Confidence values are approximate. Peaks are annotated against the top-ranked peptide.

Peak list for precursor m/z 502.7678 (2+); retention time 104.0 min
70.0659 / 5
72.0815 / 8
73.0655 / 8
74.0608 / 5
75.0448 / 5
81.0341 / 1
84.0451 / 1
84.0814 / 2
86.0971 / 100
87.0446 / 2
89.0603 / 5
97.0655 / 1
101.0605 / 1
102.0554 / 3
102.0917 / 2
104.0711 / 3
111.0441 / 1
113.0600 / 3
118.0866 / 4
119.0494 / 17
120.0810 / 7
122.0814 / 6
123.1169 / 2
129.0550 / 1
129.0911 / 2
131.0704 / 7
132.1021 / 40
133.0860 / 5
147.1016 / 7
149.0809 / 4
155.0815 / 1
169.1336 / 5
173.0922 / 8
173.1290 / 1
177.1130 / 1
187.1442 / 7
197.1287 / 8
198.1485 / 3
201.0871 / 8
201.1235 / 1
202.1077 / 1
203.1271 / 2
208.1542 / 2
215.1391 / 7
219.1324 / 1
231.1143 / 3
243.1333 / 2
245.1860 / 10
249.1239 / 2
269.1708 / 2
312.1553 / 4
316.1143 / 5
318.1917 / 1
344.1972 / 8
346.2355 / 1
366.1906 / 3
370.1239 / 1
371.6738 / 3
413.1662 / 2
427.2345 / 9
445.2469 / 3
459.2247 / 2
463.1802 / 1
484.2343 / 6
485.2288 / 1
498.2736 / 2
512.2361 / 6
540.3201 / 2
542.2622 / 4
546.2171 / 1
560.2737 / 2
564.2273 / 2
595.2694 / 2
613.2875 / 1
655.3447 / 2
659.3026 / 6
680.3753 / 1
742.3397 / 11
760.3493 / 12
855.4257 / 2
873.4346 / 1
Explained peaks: 70.0659 is P immonium, 72.0815 is V immonium, 74.0608 is T immonium, 84.0451 is E-H2O immonium, 86.0971 is L/I immonium, 102.0554 is E immonium, 120.0810 is F immonium, 132.1021 is y1, 169.1336 is int(PV-CO), 173.0922 is a2, 187.1442 is int(TI-CO), 197.1287 is int(PV), 201.0871 is b2, 215.1391 is int(TI), 231.1143 is int(FT-H2O), 245.1860 is y2, 249.1239 is int(FT), 312.1553 is int(DPV), 316.1143 is b3, 344.1972 is int(PVF), 346.2355 is y3, 413.1662 is b4, 445.2469 is int(PVFT), 459.2247 is int(DPVF), 512.2361 is b5, 659.3026 is b6, 742.3397 is b7-H2O, 760.3493 is b7, 855.4257 is b8-H2O, 873.4346 is b8
Interpretation: AEDPVFTIL - almost certain
Matched intensity: 66%
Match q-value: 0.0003
Protein: UPF0449 protein C19orf25 (C19orf25, Q9UFG5)
Taxon: Homo sapiens
Measured neutral mass: 1003.521 Da

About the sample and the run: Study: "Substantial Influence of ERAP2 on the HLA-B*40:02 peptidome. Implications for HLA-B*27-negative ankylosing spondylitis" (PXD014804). Organism of origin: Homo sapiens. The peptides under study were measured in the absence of a protease digestion step. Setup: Q Exactive, HCD.